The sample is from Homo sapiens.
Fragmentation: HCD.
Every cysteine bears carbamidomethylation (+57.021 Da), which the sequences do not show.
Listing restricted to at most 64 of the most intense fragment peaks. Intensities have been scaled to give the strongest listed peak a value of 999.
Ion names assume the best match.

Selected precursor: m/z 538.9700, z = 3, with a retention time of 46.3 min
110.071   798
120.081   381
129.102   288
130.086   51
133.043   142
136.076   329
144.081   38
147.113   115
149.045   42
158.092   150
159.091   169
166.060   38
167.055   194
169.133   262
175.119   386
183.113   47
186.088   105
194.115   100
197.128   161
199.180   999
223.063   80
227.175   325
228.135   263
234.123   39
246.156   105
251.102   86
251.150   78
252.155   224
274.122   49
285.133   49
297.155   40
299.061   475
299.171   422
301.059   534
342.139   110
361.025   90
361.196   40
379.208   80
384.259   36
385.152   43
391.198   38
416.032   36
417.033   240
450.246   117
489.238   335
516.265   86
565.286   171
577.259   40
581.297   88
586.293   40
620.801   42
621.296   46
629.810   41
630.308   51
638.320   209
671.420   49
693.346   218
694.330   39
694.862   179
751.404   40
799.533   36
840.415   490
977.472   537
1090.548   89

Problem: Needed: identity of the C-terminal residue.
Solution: Arginine [R].

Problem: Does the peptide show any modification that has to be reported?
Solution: Modifications to report: none.

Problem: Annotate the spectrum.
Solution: y1 = 175.119, y2 = 361.196, y4 = 565.286, y5 = 693.346, y6 = 840.415, y7 = 977.472, y7 2+ = 489.238, y8 = 1090.548, y9 2+ = 581.297, y10 2+ = 638.320, y11 2+ = 694.862, y12 2+ = 751.404, b2 = 227.175, y1-NH3 = 158.092, y10-NH3 2+ = 629.810, a2 = 199.180, internal-NA = 186.088, internal-LN = 228.135, internal-IH = 251.150, internal-HF = 285.133, internal-LNA = 299.171, imm H = 110.071, imm F = 120.081, imm W = 159.091, y10-NH3 2+ 13C = 630.308

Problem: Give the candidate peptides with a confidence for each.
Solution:
* LLLNAIHFQGFWR (confident, 99%)

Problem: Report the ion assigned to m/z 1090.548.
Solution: For m/z 1090.548, the assignment is y8: the last 8 residues (IHFQGFWR), charge 1+.

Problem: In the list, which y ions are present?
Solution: y1, y2, y4, y5, y6, y7, y8, y9, y10, y11 and y12.